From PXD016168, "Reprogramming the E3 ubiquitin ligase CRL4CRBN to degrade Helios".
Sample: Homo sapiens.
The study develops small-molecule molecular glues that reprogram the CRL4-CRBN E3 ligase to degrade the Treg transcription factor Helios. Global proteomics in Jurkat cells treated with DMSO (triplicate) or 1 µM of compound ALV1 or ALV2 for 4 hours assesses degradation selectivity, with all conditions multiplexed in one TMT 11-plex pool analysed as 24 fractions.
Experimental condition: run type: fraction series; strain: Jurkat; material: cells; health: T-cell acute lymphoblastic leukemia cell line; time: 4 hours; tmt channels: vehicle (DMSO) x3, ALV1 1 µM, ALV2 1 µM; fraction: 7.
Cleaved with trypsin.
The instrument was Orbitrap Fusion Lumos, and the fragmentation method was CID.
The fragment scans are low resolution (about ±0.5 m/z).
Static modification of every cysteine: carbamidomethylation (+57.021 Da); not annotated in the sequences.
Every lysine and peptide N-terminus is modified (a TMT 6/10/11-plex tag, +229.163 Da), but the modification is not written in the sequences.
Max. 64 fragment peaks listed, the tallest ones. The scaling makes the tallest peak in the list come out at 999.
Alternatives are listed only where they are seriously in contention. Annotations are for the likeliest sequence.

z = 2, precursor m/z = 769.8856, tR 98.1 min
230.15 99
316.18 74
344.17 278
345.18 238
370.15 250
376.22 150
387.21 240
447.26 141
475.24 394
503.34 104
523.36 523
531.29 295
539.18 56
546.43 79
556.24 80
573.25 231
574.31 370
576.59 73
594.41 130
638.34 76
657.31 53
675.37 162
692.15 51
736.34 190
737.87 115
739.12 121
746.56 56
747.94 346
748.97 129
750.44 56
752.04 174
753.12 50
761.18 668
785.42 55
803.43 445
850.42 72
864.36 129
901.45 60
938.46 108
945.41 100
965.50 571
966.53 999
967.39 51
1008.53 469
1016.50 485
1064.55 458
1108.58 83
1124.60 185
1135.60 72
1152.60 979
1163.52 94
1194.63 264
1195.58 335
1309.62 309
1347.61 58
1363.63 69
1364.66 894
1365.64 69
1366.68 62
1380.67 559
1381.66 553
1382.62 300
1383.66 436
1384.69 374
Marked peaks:
387.21 y3
573.25 y4
736.34 y5
864.36 y6
965.50 y7
1064.55 y8
1195.58 y9
344.17 b1
475.24 b2
574.31 b3
675.37 b4
803.43 b5
966.53 b6
1152.60 b7
1364.66 b9
370.15 y3-NH3
657.31 b4-H2O
785.42 b5-H2O
1135.60 b7-NH3
1347.61 b9-NH3
316.18 a1
447.26 a2
546.43 a3
938.46 a6
1124.60 a7
761.18 prec-H2O²⁺
967.39 b6 iso1
1365.64 b9 iso1
Rank 1: NMVTQYWPDR (99%)
Molecular formula: C66[13C]4H104N17[15N]O19S | Error: +1.0 ppm | Cleavages seen: 8 of 9 | Protein: Importin-8 (IPO8, O15397) | Position in protein: 62-71 | Protein's organism: Homo sapiens | Neutral mass: 1537.757 Da